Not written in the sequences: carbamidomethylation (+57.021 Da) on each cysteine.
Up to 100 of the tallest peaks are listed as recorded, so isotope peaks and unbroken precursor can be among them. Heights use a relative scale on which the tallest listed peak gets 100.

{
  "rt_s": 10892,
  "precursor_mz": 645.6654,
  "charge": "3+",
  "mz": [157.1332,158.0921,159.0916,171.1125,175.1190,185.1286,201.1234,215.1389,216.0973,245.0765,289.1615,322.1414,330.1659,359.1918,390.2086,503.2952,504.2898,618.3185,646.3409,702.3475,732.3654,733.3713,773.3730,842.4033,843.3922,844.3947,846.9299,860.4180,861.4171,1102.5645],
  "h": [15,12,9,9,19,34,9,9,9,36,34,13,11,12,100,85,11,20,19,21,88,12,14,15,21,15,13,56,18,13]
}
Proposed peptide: LAVGYTLDELQNDITGGR - 0.99
PTMs: none | Elemental formula: C83H135N23O30 | Monoisotopic mass: 1933.9745 Da | Precursor mass error: -0.1 ppm | From protein: Carbamoyl phosphate synthase large chain (carB, P38100) | Residues: 326-343 | Species: Pseudomonas aeruginosa | Order not shown by the fragments: L1-A2, V3-Y5, T6-D8, E9-L10
Peaks accounted for:
mz,ion
157.1332,a2
158.0921,y1-NH3
171.1125,int(AV)
175.1190,y1
185.1286,b2
215.1389,int(TL)
216.0973,int(TGG)
245.0765,int(DE)
289.1615,y3
322.1414,int(GYT)
330.1659,int(TLD)
390.2086,y4
503.2952,y5
504.2898,b5
618.3185,y6
732.3654,y7
733.3713,y7 isotope
842.4033,y8-H2O
843.3922,y8-NH3
844.3947,y8-NH3 isotope
860.4180,y8
861.4171,y8 isotope
1102.5645,y10

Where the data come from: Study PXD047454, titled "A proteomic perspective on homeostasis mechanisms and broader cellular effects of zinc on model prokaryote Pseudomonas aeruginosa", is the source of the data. Sampled organism(s): Pseudomonas aeruginosa PAO1. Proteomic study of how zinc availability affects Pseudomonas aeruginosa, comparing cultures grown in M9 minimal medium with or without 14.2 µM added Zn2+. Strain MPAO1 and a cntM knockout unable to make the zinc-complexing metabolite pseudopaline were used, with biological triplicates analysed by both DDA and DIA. The digesting enzyme was trypsin. MS used: Q Exactive.